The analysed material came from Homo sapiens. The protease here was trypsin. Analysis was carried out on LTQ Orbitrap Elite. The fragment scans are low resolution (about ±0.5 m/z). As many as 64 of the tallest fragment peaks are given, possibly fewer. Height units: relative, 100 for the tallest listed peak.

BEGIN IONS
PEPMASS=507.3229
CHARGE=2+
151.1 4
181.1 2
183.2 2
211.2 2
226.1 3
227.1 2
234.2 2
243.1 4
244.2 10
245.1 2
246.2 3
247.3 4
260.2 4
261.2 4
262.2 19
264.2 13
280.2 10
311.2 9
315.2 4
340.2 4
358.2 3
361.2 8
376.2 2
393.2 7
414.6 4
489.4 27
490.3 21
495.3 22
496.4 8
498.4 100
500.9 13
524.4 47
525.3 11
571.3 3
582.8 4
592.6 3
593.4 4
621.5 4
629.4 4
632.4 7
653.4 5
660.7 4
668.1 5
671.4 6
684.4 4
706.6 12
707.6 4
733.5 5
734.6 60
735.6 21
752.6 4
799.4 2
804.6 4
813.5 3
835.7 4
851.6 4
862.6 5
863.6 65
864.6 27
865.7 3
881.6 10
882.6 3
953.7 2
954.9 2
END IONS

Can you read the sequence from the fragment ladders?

Precursor m/z 507.3229, charge 2+, neutral mass 1012.631 Da.

y series, C-terminal end first, starting from the mass of water plus a proton (19.018):
y? 151.1: +132.1 = residues left unassigned
y? 280.2: +129.1 = E
y? 393.2: +113.0 = L/I
y? 490.3: +97.1 = P
y? 653.4: +163.1 = Y
y? 752.6: +99.2 = V
y? 851.6: +99.0 = V
MH+ exceeds the last y ion by 162.0, corresponding to residues left unassigned

b ladder, starting at 1.007 for a proton, read from the N-terminus:
b2 262.2: +261.2 = perhaps F + N, or M(+15.99) + N (order unknown)
b3 361.2: +99.0 = V
b4 524.4: +163.2 = Y
b5 621.5: +97.1 = P
b6 734.6: +113.1 = L/I
b7 863.6: +129.0 = E
Final b -> MH+ less water: 132.0 = residues left unassigned

These singly charged ions give only part of the sequence: <162.0>VVYPLE<132.1>. L stands for leucine or isoleucine, which have the same mass.

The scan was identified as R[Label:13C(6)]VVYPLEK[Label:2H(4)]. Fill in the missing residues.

162.0 = R[Label:13C(6)] (calculated 162.121)
132.1 = K[Label:2H(4)] (calculated 132.120)
Calculated mass 1012.631 Da; observed 1012.631 Da.

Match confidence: secure, 99%
Fragment annotation: 151.1 is y1; 280.2 is y2; 393.2 is y3; 490.3 is y4; 653.4 is y5; 752.6 is y6; 851.6 is y7; 262.2 is b2; 361.2 is b3; 524.4 is b4; 621.5 is b5; 311.2 is b5(2+); 734.6 is b6; 863.6 is b7; 376.2 is y3-NH3; 244.2 is b2-H2O; 234.2 is a2; 593.4 is a5; 706.6 is a6; 498.4 is p-H2O(2+); 525.3 is b4 isotope; 735.6 is b6 isotope; 864.6 is b7 isotope